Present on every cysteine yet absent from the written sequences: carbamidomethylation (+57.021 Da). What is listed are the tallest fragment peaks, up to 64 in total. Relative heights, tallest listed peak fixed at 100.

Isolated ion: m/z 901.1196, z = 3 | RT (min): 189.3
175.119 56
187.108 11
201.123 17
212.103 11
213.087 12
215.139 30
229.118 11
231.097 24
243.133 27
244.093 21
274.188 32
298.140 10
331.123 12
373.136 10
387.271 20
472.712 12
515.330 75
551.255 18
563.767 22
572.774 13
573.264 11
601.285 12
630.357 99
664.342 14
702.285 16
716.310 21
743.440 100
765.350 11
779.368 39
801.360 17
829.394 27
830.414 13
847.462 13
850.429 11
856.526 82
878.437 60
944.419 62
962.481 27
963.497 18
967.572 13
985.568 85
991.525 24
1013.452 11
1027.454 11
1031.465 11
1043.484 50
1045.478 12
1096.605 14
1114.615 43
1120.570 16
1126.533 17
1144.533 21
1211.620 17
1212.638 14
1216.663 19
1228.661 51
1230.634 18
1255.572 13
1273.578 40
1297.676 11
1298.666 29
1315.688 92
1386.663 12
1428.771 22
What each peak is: 175.119 = y1, 201.123 = VT internal, 213.087 = TE-H2O internal, 215.139 = a2, 229.118 = DL internal, 231.097 = TE internal, 243.133 = b2, 244.093 = NE internal, 274.188 = y2, 331.123 = SNE internal, 373.136 = NEE internal, 387.271 = y3, 472.712 = b8++, 515.330 = y4, 563.767 = b10-H2O++, 572.774 = b10++, 601.285 = b5, 630.357 = y5, 716.310 = b6, 743.440 = y6, 829.394 = b7, 856.526 = y7, 944.419 = b8, 985.568 = y8, 1043.484 = b9, 1096.605 = y9-H2O, 1114.615 = y9, 1126.533 = b10-H2O, 1144.533 = b10, 1211.620 = y10-NH3, 1228.661 = y10, 1255.572 = b11-H2O, 1273.578 = b11, 1297.676 = y11-H2O, 1298.666 = y11-NH3, 1315.688 = y11, 1386.663 = b12, 1428.771 = y12
Suggested sequence: LEDKDDLDVTELSNEELLDQLVR
Estimated probability: 99%
Theoretical neutral mass: 2700.3341 Da
Precursor mass error: +1.0 ppm
Share of listed intensity explained: 75%
Backbone bonds with an ion: 19 of 22
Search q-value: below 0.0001
Protein match: Lamina-associated polypeptide 2, isoforms alpha/zeta (Tmpo, Q61033)
Location: 103-125
Protein's organism: Mus musculus
Observed mass: 2700.337 Da

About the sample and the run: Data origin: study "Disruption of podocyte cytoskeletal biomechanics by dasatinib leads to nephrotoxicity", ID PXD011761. organism=Mus musculus. The sample: strain: conditionally immortalized mouse podocyte line; material: differentiated podocytes (cultured cells); treatment: dasatinib; dose: 2 µM; time: 1 h treatment; extract: phosphotyrosine immunoprecipitation, in-gel trypsin digest. Digestion of the proteins employed trypsin. For these measurements the instrument was Q Exactive.